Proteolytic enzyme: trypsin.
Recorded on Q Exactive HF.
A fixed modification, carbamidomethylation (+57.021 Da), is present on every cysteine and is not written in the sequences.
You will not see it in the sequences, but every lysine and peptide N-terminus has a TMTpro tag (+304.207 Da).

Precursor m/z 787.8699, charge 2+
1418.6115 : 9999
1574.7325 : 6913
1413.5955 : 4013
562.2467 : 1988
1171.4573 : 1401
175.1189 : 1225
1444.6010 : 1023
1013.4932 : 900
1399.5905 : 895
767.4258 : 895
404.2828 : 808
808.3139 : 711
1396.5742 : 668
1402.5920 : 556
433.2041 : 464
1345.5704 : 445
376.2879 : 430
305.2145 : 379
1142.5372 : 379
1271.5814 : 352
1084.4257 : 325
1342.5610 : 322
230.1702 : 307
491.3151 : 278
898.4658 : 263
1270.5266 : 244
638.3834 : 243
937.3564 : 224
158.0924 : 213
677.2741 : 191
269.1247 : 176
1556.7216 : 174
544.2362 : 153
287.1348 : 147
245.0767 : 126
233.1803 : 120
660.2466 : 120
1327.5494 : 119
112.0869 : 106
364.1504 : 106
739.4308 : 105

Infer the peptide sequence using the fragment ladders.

From precursor m/z 787.8699 and charge 2+, the neutral mass comes to 1573.725 Da.

y ladder (C-terminus first), start = water + proton (19.018):
y1 175.1189: +156.1011 = R
y3 433.2041: +258.0852 = a mass that would fit E + E
y4 562.2467: +129.0426 = E
y5 677.2741: +115.0274 = D
y6 808.3139: +131.0398 = M
y7 937.3564: +129.0425 = E
y8 1084.4257: +147.0693 = F
y9 1171.4573: +87.0316 = S
The gap from the last y ion to the whole peptide (MH+) is 403.28, which corresponds to V with the terminal +304.21

b ions read from the N-terminal end; the starting point is a proton (1.007):
b1 404.2828: +403.2755 = V with the terminal +304.21
b2 491.3151: +87.0323 = S
b3 638.3834: +147.0683 = F
b4 767.4258: +129.0424 = E
b5 898.4658: +131.0400 = M
b6 1013.4932: +115.0274 = D
b7 1142.5372: +129.0440 = E
b8 1271.5814: +129.0442 = E
From the end of the b ladder to the whole peptide (MH+, less water): 285.14 = a gap (could be E + R, or V + W, in either order)

b 1271.5814 plus y 175.1189 differs from the neutral mass plus two protons by 129.04 = E

The sequence assigned to this spectrum is VSFEMDEEER, and its computed mass is 1573.725 Da.

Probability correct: 99%
Marked peaks: imm R-NH3 112.0869; y1-NH3 158.0924; y1 175.1189; y2-NH3 287.1348; cleaved tag 305.2145; int SFE 364.1504; a1 376.2879; b1 404.2828; y3 433.2041; b2 491.3151; y4-H2O 544.2362; y4 562.2467; b3 638.3834; y5-NH3 660.2466; y5 677.2741; a4 739.4308; b4 767.4258; y6 808.3139; b5 898.4658; y7 937.3564; b6 1013.4932; y8 1084.4257; b7 1142.5372; y9 1171.4573; b8 1271.5814; precursor 1574.7325